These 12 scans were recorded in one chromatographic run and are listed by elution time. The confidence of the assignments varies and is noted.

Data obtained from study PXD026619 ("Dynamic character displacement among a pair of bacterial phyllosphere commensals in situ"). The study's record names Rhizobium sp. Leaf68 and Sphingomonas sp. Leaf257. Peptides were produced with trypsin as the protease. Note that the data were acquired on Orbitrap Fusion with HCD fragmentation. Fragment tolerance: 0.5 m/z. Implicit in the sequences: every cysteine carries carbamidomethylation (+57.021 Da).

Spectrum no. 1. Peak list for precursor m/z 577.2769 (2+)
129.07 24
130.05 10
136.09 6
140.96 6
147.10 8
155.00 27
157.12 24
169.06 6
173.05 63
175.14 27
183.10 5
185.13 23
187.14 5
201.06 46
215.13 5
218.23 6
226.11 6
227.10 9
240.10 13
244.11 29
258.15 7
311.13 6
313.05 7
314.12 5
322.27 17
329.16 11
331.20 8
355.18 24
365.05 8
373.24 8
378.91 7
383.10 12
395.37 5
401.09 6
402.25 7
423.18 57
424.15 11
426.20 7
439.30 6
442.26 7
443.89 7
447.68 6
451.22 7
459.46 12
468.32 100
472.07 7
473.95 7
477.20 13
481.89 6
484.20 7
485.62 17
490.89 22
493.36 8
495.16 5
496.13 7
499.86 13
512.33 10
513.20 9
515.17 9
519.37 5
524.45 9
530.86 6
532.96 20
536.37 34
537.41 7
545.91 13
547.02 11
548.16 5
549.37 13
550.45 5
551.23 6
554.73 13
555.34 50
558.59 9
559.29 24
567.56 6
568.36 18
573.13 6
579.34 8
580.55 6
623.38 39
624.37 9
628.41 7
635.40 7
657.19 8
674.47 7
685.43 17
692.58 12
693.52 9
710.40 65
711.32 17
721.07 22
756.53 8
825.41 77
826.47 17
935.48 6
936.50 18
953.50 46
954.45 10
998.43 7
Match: AEQDSSLTFR, high
Calculated mass: 1152.5411 Da
Precursor error: -1.6 ppm
Fragment assignments:
* 825.41 = y7
* 710.40 = y6
* 173.05 = a2
* 423.18 = y3
* 953.50 = y8
* 201.06 = b2
* 623.38 = y5
* 536.37 = y4
* 175.14 = y1
* 157.12 = y1-H2O
* 936.50 = y8-NH3
* 568.36 = p-H2O^2
* 826.47 = y7 iso1
* 711.32 = y6 iso1
* 322.27 = y2
* 329.16 = b3
* 424.15 = y3 iso1
* 954.45 = y8 iso1
* 624.37 = y5 iso1
* 426.20 = b4-H2O
* 537.41 = y4 iso1
* 935.48 = y8-H2O
* 311.13 = b3-H2O
* 519.37 = y4-NH3
* 183.10 = b2-H2O

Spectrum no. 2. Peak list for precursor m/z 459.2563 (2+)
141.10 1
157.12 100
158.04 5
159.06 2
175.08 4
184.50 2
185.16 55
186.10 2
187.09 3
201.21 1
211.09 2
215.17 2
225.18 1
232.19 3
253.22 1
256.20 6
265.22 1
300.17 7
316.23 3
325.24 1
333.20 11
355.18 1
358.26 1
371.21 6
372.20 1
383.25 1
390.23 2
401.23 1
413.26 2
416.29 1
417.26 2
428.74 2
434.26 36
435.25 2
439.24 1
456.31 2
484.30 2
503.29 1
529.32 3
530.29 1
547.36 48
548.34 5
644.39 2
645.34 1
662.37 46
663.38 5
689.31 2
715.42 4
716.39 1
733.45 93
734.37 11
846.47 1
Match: ALADGTTLR, medium; else ALADTAISR, very low
Fragment assignments for the first candidate:
* 157.12 = a2
* 733.45 = y7
* 185.16 = b2
* 547.36 = y5
* 662.37 = y6
* 734.37 = y7 iso1
* 256.20 = b3
* 371.21 = b4
* 663.38 = y6 iso1
* 548.34 = y5 iso1
* 175.08 = y1
* 644.39 = y6-H2O
* 372.20 = b4 iso1

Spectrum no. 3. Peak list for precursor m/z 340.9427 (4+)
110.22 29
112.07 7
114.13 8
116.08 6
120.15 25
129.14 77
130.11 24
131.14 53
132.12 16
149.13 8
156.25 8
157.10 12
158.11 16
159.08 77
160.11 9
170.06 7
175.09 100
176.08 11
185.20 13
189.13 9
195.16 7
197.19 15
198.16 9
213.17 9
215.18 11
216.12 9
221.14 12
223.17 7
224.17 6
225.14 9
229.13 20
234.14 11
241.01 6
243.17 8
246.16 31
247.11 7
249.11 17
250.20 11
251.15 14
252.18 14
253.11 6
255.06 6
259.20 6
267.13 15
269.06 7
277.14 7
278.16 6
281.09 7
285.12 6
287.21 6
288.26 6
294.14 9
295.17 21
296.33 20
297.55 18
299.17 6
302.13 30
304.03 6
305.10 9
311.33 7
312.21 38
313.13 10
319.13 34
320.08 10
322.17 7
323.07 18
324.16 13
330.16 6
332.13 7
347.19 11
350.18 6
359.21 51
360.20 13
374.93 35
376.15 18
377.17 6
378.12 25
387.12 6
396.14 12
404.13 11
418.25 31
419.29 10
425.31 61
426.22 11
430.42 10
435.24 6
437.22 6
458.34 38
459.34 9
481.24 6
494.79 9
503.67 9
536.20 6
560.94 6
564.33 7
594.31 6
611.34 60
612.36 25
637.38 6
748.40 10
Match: LKIEEHWLHR, medium
Fragment assignments:
* 175.09 = y1
* 159.08 = imm(W)
* 425.31 = y3
* 611.34 = y4
* 312.21 = y2
* 374.93 = y5^2
* 110.22 = imm(H)
* 612.36 = y4 iso1
* 295.17 = y2-NH3
* 158.11 = y1-NH3
* 426.22 = y3 iso1
* 748.40 = y5
* 503.67 = y7^2
* 225.14 = b2-NH3
* 294.14 = y2-H2O

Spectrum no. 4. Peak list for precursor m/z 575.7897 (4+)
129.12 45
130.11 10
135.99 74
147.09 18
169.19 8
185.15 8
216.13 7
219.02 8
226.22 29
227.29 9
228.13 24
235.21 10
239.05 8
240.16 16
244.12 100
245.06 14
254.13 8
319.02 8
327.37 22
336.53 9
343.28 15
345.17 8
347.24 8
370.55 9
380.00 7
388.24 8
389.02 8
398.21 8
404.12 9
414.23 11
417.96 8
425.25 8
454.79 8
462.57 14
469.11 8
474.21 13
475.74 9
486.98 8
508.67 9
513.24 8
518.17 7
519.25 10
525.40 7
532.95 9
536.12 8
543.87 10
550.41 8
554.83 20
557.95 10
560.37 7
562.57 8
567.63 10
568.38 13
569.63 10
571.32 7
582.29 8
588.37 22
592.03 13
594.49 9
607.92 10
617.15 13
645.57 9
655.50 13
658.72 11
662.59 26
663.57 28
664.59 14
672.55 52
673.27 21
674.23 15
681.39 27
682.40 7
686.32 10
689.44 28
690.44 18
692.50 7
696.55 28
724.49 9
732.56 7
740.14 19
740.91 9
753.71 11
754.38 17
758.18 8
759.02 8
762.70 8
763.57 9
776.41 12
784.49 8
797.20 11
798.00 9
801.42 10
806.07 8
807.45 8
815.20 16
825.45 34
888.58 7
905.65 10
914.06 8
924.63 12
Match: QKGQTEIYRGAEYSTNMVPK, high
Calculated mass: 2299.1267 Da
Precursor error: +1.3 ppm
Fragment assignments:
* 244.12 = y2
* 135.99 = imm(Y)
* 672.55 = b12-H2O^2 or b6
* 129.12 = y1-H2O or b2^2
* 226.22 = y2-H2O
* 689.44 = y6
* 681.39 = b12^2
* 588.37 = y5
* 147.09 = y1
* 815.20 = y14^2
* 240.16 = b2-NH3
* 343.28 = y3
* 617.15 = b11^2
* 776.41 = y7
* 914.06 = b16^2
* 425.25 = b4-NH3
* 525.40 = b5-H2O

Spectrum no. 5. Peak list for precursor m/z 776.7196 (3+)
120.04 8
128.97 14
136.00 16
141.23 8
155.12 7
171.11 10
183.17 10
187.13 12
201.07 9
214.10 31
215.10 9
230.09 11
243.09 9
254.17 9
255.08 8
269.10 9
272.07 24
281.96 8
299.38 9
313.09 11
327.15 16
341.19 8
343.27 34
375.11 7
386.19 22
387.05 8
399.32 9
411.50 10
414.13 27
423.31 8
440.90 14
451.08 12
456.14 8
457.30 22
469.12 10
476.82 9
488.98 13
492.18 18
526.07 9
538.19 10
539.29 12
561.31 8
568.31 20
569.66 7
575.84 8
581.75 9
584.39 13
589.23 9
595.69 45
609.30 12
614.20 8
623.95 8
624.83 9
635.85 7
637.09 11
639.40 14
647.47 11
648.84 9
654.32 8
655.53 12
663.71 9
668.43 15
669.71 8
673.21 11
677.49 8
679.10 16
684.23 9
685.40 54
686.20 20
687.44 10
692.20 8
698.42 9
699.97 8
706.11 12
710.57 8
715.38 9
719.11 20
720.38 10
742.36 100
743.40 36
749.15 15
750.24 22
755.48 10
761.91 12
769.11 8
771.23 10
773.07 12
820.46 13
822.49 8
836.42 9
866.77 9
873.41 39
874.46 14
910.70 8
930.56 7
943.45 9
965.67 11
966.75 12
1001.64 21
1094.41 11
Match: AAALKIGDGLSNDTQMGPMANPR, high
Calculated mass: 2327.1362 Da
Precursor error: +0.3 ppm
Fragment assignments:
* 742.36 = y7
* 685.40 = y6
* 873.41 = y8
* 743.40 = y7 iso1
* 343.27 = y6^2
* 214.10 = b3
* 272.07 = y2
* 457.30 = y4
* 386.19 = y3
* 1001.64 = y19^2
* 568.31 = b6
* 327.15 = b4
* 874.46 = y8 iso1
* 609.30 = y11^2
* 399.32 = b9^2
* 254.17 = y2-H2O
* 822.49 = b17^2
* 910.70 = b10

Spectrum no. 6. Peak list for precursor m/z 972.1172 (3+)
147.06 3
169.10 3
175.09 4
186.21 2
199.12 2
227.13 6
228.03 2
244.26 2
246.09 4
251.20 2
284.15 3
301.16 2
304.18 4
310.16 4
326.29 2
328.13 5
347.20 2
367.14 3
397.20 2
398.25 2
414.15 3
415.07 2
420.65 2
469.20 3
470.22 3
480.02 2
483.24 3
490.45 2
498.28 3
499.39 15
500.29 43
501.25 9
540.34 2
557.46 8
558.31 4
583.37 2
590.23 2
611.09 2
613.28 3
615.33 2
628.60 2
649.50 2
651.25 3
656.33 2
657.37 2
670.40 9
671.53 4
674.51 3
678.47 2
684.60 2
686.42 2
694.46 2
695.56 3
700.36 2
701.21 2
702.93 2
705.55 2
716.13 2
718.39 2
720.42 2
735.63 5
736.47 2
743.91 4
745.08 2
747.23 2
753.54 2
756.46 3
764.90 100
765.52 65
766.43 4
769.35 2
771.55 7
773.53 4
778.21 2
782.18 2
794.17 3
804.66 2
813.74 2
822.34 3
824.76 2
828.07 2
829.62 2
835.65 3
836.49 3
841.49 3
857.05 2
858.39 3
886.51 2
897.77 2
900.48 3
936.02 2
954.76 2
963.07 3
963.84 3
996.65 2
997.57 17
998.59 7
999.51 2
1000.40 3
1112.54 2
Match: FAQGGEGAGEDTGPETLGQDPETGLPVER, high
Calculated mass: 2913.3264 Da
Precursor error: +1.1 ppm
Fragment assignments:
* 500.29 = y4
* 997.57 = y9
* 499.39 = y9^2
* 670.40 = y6
* 501.25 = y4 iso1
* 771.55 = y7
* 998.59 = y9 iso1
* 175.09 = y1
* 671.53 = y6 iso1
* 304.18 = y2
* 756.46 = y14^2
* 613.28 = y5
* 900.48 = y8
* 483.24 = y4-NH3
* 718.39 = b8
* 590.23 = b6
* 1112.54 = y10
* 347.20 = b3

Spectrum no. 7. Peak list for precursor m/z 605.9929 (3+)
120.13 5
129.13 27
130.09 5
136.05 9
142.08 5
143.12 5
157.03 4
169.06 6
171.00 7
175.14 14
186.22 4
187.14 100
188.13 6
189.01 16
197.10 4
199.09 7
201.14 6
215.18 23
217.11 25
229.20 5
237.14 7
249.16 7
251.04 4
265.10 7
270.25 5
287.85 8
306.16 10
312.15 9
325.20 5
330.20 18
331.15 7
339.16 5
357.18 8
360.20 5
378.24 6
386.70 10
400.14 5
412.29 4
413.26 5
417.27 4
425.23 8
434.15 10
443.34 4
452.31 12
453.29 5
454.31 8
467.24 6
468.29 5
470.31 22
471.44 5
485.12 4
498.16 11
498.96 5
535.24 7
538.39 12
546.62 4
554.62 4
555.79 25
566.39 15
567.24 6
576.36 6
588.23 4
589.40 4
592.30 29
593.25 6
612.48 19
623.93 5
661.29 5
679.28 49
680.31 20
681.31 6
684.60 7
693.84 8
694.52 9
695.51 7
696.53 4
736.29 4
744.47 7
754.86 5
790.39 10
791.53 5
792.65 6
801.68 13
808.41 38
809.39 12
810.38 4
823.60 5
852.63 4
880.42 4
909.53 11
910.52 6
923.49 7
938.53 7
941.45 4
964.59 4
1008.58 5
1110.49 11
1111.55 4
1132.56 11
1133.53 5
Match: TIDLKLPAGVDTGTQMR, high
Calculated mass: 1814.9560 Da
Precursor error: +0.5 ppm
Fragment assignments:
* 187.14 = a2
* 808.41 = y7
* 592.30 = y5
* 215.18 = b2
* 330.20 = b3
* 175.14 = y1
* 801.68 = y15^2
* 809.39 = y7 iso1
* 909.53 = b9
* 1132.56 = y11
* 434.15 = y3
* 790.39 = y7-H2O
* 306.16 = y2
* 312.15 = b3-H2O
* 425.23 = b4-H2O
* 454.31 = y8^2
* 535.24 = y4
* 910.52 = b9 iso1
* 593.25 = y5 iso1
* 1133.53 = y11 iso1
* 791.53 = y7-H2O iso1
* 1008.58 = b10
* 852.63 = b8
* 443.34 = b4
* 197.10 = b2-H2O

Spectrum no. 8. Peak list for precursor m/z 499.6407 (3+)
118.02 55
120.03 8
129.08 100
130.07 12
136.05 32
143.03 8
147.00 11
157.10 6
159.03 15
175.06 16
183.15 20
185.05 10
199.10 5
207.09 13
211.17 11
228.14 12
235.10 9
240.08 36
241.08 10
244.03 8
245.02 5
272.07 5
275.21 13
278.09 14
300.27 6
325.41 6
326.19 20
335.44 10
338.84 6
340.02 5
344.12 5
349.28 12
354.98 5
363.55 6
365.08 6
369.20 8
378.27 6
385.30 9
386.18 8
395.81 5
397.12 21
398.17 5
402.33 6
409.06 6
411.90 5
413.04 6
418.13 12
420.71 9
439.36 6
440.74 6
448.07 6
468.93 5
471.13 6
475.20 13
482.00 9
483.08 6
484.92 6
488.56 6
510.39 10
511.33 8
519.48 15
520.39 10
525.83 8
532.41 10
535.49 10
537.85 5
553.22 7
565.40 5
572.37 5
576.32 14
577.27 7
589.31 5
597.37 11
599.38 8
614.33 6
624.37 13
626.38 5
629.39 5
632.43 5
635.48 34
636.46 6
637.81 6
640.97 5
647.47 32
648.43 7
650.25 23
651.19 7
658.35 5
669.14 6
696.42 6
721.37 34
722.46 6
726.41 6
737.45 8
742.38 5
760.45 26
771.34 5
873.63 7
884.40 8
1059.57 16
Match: VKPLDAILATAEKK, high
Calculated mass: 1495.8974 Da
Precursor error: +1.9 ppm
Fragment assignments:
* 129.08 = y1-H2O
* 635.48 = y12^2
* 647.47 = y6
* 760.45 = y7
* 1059.57 = y10
* 576.32 = y5
* 475.20 = y4
* 275.21 = y2
* 624.37 = b6
* 228.14 = b2
* 211.17 = b2-NH3
* 147.00 = y1
* 737.45 = b7
* 369.20 = b7^2
* 648.43 = y6 iso1
* 577.27 = y5 iso1
* 873.63 = y8
* 629.39 = y6-H2O

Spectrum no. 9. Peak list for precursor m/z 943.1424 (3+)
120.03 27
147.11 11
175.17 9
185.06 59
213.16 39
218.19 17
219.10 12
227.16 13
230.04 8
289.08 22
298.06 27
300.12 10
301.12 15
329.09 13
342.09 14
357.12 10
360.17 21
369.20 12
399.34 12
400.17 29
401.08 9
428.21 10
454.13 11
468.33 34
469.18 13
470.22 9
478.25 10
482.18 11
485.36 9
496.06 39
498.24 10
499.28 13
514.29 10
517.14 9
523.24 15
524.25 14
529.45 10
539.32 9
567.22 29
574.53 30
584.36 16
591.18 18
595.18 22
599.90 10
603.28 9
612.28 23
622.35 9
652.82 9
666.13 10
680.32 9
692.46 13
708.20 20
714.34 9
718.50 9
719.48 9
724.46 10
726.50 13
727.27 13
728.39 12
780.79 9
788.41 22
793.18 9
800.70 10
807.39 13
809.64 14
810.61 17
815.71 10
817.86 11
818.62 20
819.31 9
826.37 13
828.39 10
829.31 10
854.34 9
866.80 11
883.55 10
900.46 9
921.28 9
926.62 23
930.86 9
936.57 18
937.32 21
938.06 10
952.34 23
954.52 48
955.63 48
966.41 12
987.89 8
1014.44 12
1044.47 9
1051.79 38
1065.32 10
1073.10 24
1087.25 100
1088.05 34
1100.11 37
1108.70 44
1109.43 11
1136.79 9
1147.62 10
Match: FVGPNRVAIPEAAENDPNWQVYAAAK, fairly high
Calculated mass: 2826.4089 Da
Precursor error: -1.3 ppm
Fragment assignments:
* 954.52 = b9
* 1051.79 = b10
* 574.53 = y10^2
* 120.03 = imm(F)
* 289.08 = y3
* 360.17 = y4
* 936.57 = y8 or b9-H2O
* 218.19 = y2
* 523.24 = y5
* 726.50 = b14^2
* 147.11 = y1
* 1147.62 = y10
* 498.24 = b5-NH3
* 622.35 = y6

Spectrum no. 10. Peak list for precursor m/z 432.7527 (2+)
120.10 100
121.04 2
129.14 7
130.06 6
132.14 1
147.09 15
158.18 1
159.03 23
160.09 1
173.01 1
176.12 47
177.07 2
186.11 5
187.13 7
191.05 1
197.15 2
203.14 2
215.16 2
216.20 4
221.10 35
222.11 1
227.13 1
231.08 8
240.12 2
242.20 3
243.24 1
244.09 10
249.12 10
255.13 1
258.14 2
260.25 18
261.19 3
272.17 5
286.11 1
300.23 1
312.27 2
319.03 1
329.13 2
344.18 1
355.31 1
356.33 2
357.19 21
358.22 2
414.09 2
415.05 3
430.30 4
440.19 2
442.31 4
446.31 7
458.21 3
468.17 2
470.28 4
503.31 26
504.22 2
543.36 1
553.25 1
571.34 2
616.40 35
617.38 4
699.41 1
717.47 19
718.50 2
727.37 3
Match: FTLGWLK, high
Calculated mass: 863.4905 Da
Precursor error: +0.4 ppm
Fragment assignments:
* 221.10 = a2
* 616.40 = y5
* 503.31 = y4
* 159.03 = imm(W)
* 717.47 = y6
* 260.25 = y2
* 147.09 = y1
* 249.12 = b2
* 231.08 = b2-H2O
* 446.31 = y3
* 129.14 = y1-H2O
* 617.38 = y5 iso1
* 242.20 = y2-H2O
* 504.22 = y4 iso1

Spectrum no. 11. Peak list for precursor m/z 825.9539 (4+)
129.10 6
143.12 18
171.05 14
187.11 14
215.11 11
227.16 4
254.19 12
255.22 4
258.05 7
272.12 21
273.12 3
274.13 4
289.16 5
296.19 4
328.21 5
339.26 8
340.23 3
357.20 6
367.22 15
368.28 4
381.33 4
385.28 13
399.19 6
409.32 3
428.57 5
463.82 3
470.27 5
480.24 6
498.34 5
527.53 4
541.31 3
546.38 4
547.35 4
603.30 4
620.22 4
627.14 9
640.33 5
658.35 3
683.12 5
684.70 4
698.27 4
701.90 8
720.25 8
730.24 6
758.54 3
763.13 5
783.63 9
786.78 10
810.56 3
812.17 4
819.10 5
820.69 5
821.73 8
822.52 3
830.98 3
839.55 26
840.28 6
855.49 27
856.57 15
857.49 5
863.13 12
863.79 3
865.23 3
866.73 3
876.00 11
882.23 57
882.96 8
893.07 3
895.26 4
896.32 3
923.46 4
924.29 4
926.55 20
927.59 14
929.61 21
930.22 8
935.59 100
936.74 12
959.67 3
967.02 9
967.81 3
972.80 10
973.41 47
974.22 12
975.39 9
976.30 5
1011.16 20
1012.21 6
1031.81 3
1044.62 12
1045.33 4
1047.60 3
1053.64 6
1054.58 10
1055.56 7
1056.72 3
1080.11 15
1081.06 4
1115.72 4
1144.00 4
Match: none found

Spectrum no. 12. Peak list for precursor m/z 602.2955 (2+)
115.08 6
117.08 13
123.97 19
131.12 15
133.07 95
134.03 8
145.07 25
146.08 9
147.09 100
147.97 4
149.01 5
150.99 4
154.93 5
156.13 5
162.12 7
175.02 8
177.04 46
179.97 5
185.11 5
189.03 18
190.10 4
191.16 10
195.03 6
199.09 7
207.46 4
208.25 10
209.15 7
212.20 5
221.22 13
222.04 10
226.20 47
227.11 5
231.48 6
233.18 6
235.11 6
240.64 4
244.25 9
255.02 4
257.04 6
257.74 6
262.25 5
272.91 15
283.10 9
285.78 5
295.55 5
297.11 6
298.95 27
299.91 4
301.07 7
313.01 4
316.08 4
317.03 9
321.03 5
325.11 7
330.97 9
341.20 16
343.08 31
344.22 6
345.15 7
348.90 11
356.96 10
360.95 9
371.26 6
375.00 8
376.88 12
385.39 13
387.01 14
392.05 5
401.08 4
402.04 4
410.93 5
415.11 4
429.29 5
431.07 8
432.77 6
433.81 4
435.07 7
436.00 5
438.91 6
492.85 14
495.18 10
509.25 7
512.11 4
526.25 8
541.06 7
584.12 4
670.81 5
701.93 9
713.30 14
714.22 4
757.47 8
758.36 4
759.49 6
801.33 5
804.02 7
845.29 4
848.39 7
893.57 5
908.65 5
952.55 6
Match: none found